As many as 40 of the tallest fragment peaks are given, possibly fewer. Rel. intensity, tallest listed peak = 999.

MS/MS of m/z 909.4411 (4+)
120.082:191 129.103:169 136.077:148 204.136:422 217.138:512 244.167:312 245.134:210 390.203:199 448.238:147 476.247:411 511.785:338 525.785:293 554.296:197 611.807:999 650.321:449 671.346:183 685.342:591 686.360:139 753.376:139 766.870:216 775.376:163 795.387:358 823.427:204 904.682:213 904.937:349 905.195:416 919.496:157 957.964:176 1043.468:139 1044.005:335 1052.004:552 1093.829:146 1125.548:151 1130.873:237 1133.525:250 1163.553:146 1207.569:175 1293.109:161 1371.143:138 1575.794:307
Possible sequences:
1. MIIGRDHAGVGDFYGM[+15.9949]FEAQEIFDRIPYADGK - near certain
Modified residues: oxidation on M16; Chemical formula: C163H240N42O49S2; Theoretical neutral mass: 3633.7021 Da; Protein: sulfate adenylyltransferase (sat, A0A4P6HMC6); Location: 303-334; Stretches of unproven order: M1-I2, I3-D6, M16-D24, R25-I26, P27-Y28, A29-D30
Identified fragments: F immonium = 120.082, y1-H2O = 129.103, Y immonium = 136.077, y2 = 204.136, a2 = 217.138, b2 = 245.134, y4 = 390.203, b9++ = 476.247, b10++ = 525.785, b11++ = 554.296, b12++ = 611.807, y6 = 650.321, b13++ = 685.342, b6 = 686.360, b14++ = 766.870, b15++ = 795.387, b7 = 823.427, prec-H2O++++ = 904.937, prec-NH3++++ = 905.195, y8 = 919.496, y18-NH3++ = 1043.468, y18++ = 1052.004, y30+++ = 1130.873, y19++ = 1133.525, b31+++ = 1163.553, y22++ = 1293.109, y24++ = 1371.143

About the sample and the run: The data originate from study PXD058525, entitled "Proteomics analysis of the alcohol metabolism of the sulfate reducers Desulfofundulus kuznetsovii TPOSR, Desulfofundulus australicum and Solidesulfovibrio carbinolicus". Conditions of this sample: material: cells; genotype: wild type; treatment: electron donor: ethanol; dose: 20 mM; medium: sulfate basal medium with cobalt and vitamin B12; time: mid-exponential phase. The peptides result from digestion with trypsin. The peptide ions were fragmented by HCD; the mass spectrometer was Orbitrap Exploris 480.